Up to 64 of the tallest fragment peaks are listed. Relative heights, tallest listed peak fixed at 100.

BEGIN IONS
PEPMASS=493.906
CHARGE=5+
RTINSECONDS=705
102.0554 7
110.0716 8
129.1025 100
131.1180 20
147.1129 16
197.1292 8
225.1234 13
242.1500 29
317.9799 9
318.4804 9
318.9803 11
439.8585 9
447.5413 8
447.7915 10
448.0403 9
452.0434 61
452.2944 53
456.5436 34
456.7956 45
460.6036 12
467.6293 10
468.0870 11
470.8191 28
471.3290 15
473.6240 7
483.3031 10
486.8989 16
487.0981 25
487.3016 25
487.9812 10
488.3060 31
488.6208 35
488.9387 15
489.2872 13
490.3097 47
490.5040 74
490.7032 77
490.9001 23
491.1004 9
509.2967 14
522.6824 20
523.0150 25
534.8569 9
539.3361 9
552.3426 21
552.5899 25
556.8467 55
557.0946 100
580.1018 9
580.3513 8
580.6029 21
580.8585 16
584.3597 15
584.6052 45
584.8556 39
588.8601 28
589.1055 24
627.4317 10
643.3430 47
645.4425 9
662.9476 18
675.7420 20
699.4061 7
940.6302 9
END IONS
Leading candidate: LQAKSDEKAAVAGKKPVVGKKGKK
Confidence: good, 90%
Mods: none | Calculated mass: 2464.4853 Da | Bonds covered: 9 of 23 | Taxon: Homo sapiens | Precursor neutral mass: 2464.494 Da | Order not shown by the fragments: L1-Q2, A3-K4, S5-D6, E7-K8, A9-V11, G13-K15, P16-V18, G19-K23
Peak identities: 147.11 y1; 645.44 y6; 940.63 y9; 470.82 y9 2+; 627.43 y12 2+; 662.95 y13 2+; 522.68 y16 3+; 675.74 y20 3+; 242.15 b2; 643.34 b6; 509.30 b15 3+; 129.10 y1-H2O; 225.12 b2-NH3; 490.31 precursor-H2O 5+; 490.50 precursor-NH3 5+; 102.06 Imm-E; 490.70 precursor-NH3 5+ iso1; 490.90 precursor-NH3 5+ iso2; 491.10 precursor-NH3 5+ iso3; 523.02 y16 3+ iso1

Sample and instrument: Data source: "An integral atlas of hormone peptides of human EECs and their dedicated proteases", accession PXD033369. Biological source: Homo sapiens. Sample details: genotype: wild type. Data were acquired on peptides that had not been treated with a protease. The experiment used Orbitrap Exploris 480 as its mass spectrometer.